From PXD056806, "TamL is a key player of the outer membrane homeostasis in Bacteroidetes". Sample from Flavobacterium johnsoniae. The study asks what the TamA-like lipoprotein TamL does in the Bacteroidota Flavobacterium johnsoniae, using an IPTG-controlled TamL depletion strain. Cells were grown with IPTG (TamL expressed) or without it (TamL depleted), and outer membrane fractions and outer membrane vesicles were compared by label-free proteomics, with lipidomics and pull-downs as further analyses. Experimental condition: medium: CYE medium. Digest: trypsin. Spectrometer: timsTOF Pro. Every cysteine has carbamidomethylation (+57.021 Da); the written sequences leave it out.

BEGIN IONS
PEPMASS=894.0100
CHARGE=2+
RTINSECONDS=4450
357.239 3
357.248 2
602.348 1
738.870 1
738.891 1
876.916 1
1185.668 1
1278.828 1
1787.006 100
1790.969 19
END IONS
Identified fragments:
357.248  y3 +PIK
602.348  y6 +SGT
1185.668  b10
1787.006  precursor
Candidate sequences:
  LRNEGIEIFLSGTPIK | 60%
  another sequence or form | 40%
Measured neutral mass: 1786.005 Da